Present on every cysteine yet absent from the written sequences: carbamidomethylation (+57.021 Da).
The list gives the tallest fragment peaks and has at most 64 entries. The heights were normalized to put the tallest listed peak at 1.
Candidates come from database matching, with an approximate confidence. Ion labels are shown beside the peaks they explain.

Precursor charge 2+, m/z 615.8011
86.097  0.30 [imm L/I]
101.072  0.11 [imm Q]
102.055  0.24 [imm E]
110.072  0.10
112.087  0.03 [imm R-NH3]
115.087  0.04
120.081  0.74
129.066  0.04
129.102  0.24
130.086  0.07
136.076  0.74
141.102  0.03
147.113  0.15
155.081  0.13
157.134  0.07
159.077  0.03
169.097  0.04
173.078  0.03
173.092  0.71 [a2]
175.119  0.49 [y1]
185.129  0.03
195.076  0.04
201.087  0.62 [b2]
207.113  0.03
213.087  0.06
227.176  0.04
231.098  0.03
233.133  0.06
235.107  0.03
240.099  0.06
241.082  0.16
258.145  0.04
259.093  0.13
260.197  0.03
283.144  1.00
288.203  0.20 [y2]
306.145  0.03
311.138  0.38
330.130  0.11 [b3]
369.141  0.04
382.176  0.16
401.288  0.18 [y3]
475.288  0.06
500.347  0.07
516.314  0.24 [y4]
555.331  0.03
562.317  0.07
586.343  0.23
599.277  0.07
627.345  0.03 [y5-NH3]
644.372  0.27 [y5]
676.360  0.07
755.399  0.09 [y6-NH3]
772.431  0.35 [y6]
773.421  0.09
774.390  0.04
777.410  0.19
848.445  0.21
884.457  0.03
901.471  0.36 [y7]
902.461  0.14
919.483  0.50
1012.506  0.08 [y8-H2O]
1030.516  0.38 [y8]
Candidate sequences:
1. AEEEQQDLLR 0.99
PTMs: none
Chemical formula: C50H83N15O21
Calculated monoisotopic mass: 1229.5888 Da
Cleavages seen: 8 of 9
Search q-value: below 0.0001
Organism: Myxococcus xanthus
Order not fixed by the main ion series: A1-E2
Likely interfering peptide: FYAATNSSQLK (2+), giving y1 147.113, y2 260.197, b2 311.138, b3 382.176, y4 475.288, y5 562.317, y6 676.360, y7 777.410, y8 848.445, y9 919.483

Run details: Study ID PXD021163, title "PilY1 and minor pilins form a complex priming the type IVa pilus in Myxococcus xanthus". The origin of the sample is Myxococcus xanthus DK 1622. Recorded for this sample: strain: DK1622 derivative. The peptides result from digestion with trypsin. Mass spectrometer: Q Exactive.